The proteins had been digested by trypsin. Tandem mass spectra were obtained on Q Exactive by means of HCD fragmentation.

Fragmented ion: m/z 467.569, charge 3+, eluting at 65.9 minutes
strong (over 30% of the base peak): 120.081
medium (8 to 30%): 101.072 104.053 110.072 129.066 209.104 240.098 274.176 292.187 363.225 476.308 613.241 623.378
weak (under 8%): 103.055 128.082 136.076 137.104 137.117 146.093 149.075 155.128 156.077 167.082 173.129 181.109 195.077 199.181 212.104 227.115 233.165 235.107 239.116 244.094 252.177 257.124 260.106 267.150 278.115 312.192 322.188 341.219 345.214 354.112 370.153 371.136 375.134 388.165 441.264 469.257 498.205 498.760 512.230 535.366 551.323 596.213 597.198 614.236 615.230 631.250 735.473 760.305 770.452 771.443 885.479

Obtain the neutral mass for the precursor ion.
The m/z less the proton mass (1.00728), all multiplied by 3, is 1399.685 Da.

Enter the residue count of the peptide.
Its length is 11 residues.

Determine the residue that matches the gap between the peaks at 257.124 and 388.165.
That is a gap of 131.041, so it matches methionine (M) (residue mass 131.040).

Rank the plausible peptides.
QQMQDFFLAHK(+8)
Confidence: near certain
Also possible: none

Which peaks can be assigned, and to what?
155.128 [y(1)], 292.187 [y(2)], 363.225 [y(3)], 476.308 [y(4)], 623.378 [y(5)], 312.192 [y(5)^2], 770.452 [y(6)], 885.479 [y(7)], 257.124 [b(2)], 388.165 [b(3)], 631.250 [b(5)], 137.117 [y(1)-H2O], 274.176 [y(2)-H2O], 345.214 [y(3)-H2O], 498.760 [y(8)-NH3^2], 239.116 [b(2)-H2O], 240.098 [b(2)-NH3], 370.153 [b(3)-H2O], 371.136 [b(3)-NH3], 498.205 [b(4)-H2O], 613.241 [b(5)-H2O], 614.236 [b(5)-NH3], 760.305 [b(6)-H2O], 101.072 [a(1)], 181.109 [int AH-CO], 209.104 [int AH], 244.094 [int QD], 260.106 [int QM], 322.188 [int LAH], 375.134 [int MQD], 469.257 [int FLAH], 104.053 [M immonium], 110.072 [H immonium], 120.081 [F immonium]

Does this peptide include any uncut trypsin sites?
None were missed.